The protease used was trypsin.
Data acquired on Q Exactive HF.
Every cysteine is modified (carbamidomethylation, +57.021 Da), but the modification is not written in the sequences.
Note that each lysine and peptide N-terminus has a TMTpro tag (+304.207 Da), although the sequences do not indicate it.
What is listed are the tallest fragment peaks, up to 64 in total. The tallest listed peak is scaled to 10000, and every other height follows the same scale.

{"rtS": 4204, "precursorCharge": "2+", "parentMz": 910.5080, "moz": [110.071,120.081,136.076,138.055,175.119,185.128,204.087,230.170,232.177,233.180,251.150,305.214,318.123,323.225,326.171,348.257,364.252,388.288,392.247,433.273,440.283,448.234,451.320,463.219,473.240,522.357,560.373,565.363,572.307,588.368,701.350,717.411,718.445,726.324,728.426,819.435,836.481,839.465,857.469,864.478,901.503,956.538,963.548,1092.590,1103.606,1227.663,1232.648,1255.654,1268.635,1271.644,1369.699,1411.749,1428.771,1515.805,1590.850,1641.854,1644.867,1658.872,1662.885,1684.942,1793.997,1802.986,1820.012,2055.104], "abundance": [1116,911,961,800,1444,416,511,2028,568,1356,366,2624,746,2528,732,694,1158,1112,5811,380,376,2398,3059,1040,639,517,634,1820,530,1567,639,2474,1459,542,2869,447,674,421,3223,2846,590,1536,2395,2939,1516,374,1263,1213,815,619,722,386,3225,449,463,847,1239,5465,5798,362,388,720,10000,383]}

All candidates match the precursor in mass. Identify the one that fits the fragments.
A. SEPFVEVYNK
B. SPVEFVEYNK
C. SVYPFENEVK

Answer: B, SPVEFVEYNK. Matched b and y ions stand at 10 for A, 16 for B and 4 for C.

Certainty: very strong
Interpreted peaks:
immonium F	120.081
immonium Y	136.076
intact tag	305.214
int PVE	326.171
a(1)	364.252
b(1)	392.247
y(1)	451.320
int PVEF	473.240
a(3)	560.373
y(2)	565.363
int PVEFV	572.307
b(3)	588.368
int PVEFVE	701.350
b(4)	717.411
y(3)	728.426
a(5)	836.481
y(4)-H2O	839.465
y(4)	857.469
b(5)	864.478
prec-H2O++	901.503
y(5)	956.538
b(6)	963.548
b(7)	1092.590
y(6)	1103.606
a(8)	1227.663
y(7)	1232.648
b(8)	1255.654
b(9)	1369.699
y(9)-NH3	1411.749
y(9)	1428.771
prec	1820.012